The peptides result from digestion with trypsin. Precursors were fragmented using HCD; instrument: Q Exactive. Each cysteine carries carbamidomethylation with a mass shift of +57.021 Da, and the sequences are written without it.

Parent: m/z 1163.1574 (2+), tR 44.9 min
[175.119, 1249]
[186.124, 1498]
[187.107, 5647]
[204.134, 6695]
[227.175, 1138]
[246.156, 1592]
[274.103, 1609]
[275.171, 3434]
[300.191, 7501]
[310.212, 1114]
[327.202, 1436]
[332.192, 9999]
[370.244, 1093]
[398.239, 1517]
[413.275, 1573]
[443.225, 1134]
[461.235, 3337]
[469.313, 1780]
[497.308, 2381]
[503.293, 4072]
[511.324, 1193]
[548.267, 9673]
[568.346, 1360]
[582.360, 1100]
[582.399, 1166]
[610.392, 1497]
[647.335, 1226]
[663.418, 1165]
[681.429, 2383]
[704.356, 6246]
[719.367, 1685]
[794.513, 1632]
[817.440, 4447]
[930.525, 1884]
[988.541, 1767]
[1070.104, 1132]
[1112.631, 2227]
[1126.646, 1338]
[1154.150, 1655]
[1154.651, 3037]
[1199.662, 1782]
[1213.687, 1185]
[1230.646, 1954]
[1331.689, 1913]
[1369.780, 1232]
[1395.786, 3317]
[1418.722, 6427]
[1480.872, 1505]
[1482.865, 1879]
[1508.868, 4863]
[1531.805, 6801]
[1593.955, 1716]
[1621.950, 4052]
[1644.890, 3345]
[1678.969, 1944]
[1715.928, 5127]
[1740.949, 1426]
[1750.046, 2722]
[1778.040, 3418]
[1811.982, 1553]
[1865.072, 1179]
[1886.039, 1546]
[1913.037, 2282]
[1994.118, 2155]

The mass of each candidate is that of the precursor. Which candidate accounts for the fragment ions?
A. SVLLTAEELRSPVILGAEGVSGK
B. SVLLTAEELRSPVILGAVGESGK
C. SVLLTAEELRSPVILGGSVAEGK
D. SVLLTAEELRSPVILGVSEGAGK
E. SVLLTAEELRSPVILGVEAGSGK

Choice D, SVLLTAEELRSPVILGVSEGAGK.

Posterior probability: 0.99
Peak identities:
- 332.192: y4
- 548.267: y6
- 300.191: b3
- 204.134: y2
- 704.356: y8
- 187.107: b2
- 1508.868: b14
- 817.440: y9
- 1621.950: b15
- 275.171: y3
- 1778.040: b17
- 461.235: y5
- 1395.786: b13
- 1154.651: precursor-H2O 2+ isotope
- 1750.046: a17
- 1913.037: y19
- 1112.631: b10
- 1994.118: b19
- 1678.969: b16
- 930.525: y10
- 1482.865: y15
- 1199.662: b11
- 1593.955: a15
- 1154.150: precursor-H2O 2+
- 274.103: internal-SEG
- 413.275: b4
- 1811.982: y18
- 1480.872: a14
- 186.124: y2-H2O
- 1740.949: y17
- 1126.646: y12
- 1369.780: y14
- 647.335: y7
- 1213.687: y13
- 1865.072: b18
- 227.175: internal-LL
- 443.225: y5-H2O
- 1070.104: y21 2+
- 310.212: internal-PVI